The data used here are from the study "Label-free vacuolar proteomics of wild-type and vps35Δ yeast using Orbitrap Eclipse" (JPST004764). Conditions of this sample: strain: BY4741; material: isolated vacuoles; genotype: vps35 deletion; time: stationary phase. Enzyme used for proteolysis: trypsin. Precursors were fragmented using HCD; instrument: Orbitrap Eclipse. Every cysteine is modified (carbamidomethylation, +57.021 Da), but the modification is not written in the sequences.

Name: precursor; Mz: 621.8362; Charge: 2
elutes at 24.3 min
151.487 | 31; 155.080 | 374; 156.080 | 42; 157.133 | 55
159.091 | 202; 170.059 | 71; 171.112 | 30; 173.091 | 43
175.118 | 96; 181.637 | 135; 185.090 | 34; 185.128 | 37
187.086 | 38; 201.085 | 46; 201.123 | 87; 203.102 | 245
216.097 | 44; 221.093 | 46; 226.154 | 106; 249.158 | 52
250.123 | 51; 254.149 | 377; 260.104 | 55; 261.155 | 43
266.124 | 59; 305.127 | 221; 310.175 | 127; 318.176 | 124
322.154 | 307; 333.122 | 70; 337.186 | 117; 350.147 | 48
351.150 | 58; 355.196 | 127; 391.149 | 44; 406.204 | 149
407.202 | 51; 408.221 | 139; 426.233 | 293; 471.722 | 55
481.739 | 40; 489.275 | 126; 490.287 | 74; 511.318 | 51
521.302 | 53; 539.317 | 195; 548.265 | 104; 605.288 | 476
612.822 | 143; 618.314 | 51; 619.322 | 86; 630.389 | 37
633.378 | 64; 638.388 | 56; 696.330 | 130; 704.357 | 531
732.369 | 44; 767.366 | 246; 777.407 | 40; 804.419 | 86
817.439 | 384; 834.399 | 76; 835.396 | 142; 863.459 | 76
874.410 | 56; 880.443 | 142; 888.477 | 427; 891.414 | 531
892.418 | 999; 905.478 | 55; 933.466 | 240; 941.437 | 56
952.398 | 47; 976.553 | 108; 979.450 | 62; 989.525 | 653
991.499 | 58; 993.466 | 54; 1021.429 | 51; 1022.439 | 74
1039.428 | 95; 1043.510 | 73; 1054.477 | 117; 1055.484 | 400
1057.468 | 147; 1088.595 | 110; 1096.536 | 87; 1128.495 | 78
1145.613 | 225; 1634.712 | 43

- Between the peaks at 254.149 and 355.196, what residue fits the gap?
  A residue mass of 101.048, that of threonine (T), matches the observed gap of 101.047.

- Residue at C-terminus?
  K (lysine).

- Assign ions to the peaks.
  989.525 (y10) | 704.357 (y7) | 605.288 (y6) | 888.477 (y9) | 817.439 (y8) | 254.149 (b3) | 155.080 (b2) | 426.233 (b5) | 1145.613 (y12) | 539.317 (b6) | 408.221 (b5-H2O) | 355.196 (b4) | 318.176 (y3) | 337.186 (b4-H2O) | 1088.595 (y11) | 226.154 (a3) | 548.265 (y5) | 201.123 (int VT) | 638.388 (b7) | 157.133 (int AI-CO) | 521.302 (b6-H2O) | 173.091 (int TA) | 261.155 (y2) | 185.128 (int AI)

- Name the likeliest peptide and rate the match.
  PGVTAIVGTEGNK (confident, 99%)

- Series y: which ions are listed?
  y2, y3, y5, y6, y7, y8, y9, y10, y11 and y12.